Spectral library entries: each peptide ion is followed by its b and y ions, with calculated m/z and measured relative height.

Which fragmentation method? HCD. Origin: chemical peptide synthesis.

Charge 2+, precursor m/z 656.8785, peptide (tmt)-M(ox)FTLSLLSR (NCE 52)
175.119 [1000] y1 / 262.151 [200] y2 / 375.235 [100] y3 / 377.206 [110] b1 / 488.319 [100] y4 / 524.274 [40] b2
575.351 [100] y5 / 688.435 [310] y6 / 738.406 [30] b4 / 789.483 [40] y7 / 825.438 [20] b5 / 936.551 [40] y8

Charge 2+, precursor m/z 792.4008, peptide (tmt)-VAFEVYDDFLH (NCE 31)
156.077 [1000] y1 / 269.161 [180] y2 / 329.239 [120] b1 / 400.276 [90] b2 / 416.229 [50] y3 / 531.256 [50] y4
547.344 [90] b3 / 646.283 [20] y5 / 676.387 [350] b4 / 775.455 [470] b5 / 809.346 [30] y6 / 938.518 [120] b6
1053.545 [180] b7 / 1168.572 [640] b8 / 1184.526 [10] y9 / 1255.563 [20] y10 / 1315.641 [340] b9 / 1428.725 [260] b10

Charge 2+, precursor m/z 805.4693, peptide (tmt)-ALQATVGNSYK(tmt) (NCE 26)
301.207 [330] b1 / 376.276 [260] y1 / 414.291 [380] b2 / 539.339 [120] y2 / 542.350 [410] b3 / 613.387 [320] b4
626.371 [120] y3 / 655.369 [30] y10 2+ / 714.435 [290] b5 / 740.414 [130] y4 / 797.435 [1000] y5 / 813.503 [410] b6
870.525 [90] b7 / 896.504 [250] y6 / 984.568 [110] b8 / 997.552 [350] y7 / 1068.589 [350] y8 / 1071.600 [80] b9
1196.647 [290] y9 / 1234.663 [90] b10 / 1309.731 [210] y10

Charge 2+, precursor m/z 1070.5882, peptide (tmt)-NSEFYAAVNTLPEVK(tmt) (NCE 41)
344.213 [330] b1 / 376.276 [590] y1 / 431.245 [270] b2 / 475.344 [380] y2 / 560.288 [870] b3 / 604.387 [50] y3
701.440 [1000] y4 / 707.356 [740] b4 / 814.524 [100] y5 / 870.419 [570] b5 / 915.571 [40] y6 / 941.457 [520] b6
1012.494 [430] b7 / 1029.614 [40] y7 / 1111.562 [120] b8 / 1128.683 [20] y8 / 1225.605 [60] b9 / 1326.653 [20] b10

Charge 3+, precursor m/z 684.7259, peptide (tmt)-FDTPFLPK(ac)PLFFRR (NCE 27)
175.119 [270] y1 / 377.239 [80] b1 / 418.250 [320] y6 2+ / 478.288 [50] y3 / 492.266 [620] b2 / 551.830 [1000] y8 2+
593.313 [170] b3 / 608.372 [130] y9 2+ / 625.357 [50] y4 / 730.432 [150] y11 2+ / 780.956 [800] y12 2+ / 835.494 [270] y6
837.434 [430] b5 / 939.529 [230] b13 2+ / 950.518 [500] b6 / 1102.652 [160] y8 / 1217.677 [40] b8

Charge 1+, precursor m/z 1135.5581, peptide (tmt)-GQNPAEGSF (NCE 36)
166.086 [30] y1 / 253.118 [20] y2 / 287.192 [260] b1 / 415.250 [490] b2 / 439.182 [10] y4 / 529.293 [1000] b3
607.272 [80] y6 / 626.346 [230] b4 / 697.383 [250] b5 / 826.426 [200] b6 / 883.447 [80] b7 / 970.479 [40] b8

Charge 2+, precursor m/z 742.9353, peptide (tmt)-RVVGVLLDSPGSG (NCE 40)
163.071 [130] y2 / 220.093 [100] y3 / 317.146 [770] y4 / 386.271 [160] b1 / 404.178 [100] y5 / 427.295 [430] b6 2+
483.837 [170] b7 2+ / 485.340 [50] b2 / 541.350 [1000] b8 2+ / 584.408 [30] b3 / 584.866 [140] b9 2+ / 633.393 [20] b10 2+
641.430 [90] b4 / 661.903 [30] b11 2+ / 740.498 [180] b5 / 853.582 [200] b6 / 966.666 [60] b7 / 1081.693 [480] b8
1168.725 [60] b9

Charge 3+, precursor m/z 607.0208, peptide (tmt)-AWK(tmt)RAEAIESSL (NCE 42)
132.102 [1000] y1 / 219.134 [902] y2 / 301.207 [183] b1 / 306.166 [49] y3 / 422.776 [110] b3 2+ / 487.287 [73] b2
500.826 [122] b4 2+ / 536.345 [37] b5 2+ / 600.866 [915] b6 2+ / 636.385 [829] b7 2+ / 692.927 [451] b8 2+ / 757.448 [902] b9 2+
800.964 [195] b10 2+ / 1200.725 [37] b6

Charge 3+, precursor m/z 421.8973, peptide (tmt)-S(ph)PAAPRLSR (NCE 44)
175.119 [1000] y1 / 262.151 [250] y2 / 314.698 [360] y5 2+ / 350.217 [510] y6 2+ / 375.235 [560] y3 / 385.735 [220] y7 2+
397.169 [540] b1 / 434.262 [870] y8 2+ / 494.221 [80] b2 / 565.258 [250] b3 / 628.389 [70] y5 / 699.426 [40] y6
770.463 [60] y7

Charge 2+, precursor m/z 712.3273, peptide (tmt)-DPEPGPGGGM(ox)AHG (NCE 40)
213.098 [930] y2 / 284.135 [180] y3 / 345.197 [1000] b1 / 350.148 [20] y8 2+ / 442.250 [100] b2 / 545.214 [20] y6
571.292 [800] b3 / 668.345 [50] b4 / 699.288 [30] y8 / 725.367 [350] b5 / 756.309 [20] y9 / 853.362 [80] y10
879.441 [70] b7 / 936.462 [70] b8 / 993.484 [210] b9 / 1079.458 [20] y12 / 1140.519 [20] b10 / 1211.556 [30] b11